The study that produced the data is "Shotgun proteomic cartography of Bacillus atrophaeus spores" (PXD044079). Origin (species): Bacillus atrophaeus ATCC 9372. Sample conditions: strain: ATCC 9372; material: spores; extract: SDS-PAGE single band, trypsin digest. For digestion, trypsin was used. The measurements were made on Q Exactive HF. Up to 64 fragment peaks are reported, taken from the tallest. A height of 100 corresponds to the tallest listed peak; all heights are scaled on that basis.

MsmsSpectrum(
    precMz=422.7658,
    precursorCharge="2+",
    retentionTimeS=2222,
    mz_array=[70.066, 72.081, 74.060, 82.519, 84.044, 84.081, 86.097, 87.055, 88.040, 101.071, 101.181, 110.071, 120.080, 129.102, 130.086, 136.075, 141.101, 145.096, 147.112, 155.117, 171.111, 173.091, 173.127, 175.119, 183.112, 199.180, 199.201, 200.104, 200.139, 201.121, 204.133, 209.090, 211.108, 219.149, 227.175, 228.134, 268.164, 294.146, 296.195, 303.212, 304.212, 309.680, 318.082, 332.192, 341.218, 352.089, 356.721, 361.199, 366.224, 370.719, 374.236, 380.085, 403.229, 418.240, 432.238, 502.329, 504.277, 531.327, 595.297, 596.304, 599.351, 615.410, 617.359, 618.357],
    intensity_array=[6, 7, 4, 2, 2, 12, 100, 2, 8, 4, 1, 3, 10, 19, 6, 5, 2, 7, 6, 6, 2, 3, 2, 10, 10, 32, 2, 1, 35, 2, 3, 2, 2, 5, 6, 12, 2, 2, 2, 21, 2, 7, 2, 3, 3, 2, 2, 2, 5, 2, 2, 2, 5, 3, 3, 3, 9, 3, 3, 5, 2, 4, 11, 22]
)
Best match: LLSLDKR
ID confidence: confident, 99%
PTMs: none
Monoisotopic mass: 843.5178 Da
Bond coverage: 6 of 6
Order taken from the database: none
Peak assignments: 84.081 is imm(K-NH3); 86.097 is imm(L/I); 88.040 is imm(D); 173.127 is LS-CO internal; 175.119 is y1; 183.112 is LS-H2O internal; 199.180 is a2; 201.121 is LS internal; 227.175 is b2; 296.195 is b3-H2O; 303.212 is y2; 309.680 is y5^2+; 366.224 is y6^2+; 418.240 is y3; 531.327 is y4; 618.357 is y5
Probable second peptide in the scan: NLLTAQGK, 2+, precursor 422.75. Ions: 147.112 is y1; 204.133 is y2; 228.134 is b2; 332.192 is y3; 341.218 is b3; 403.229 is y4; 504.277 is y5; 617.359 is y6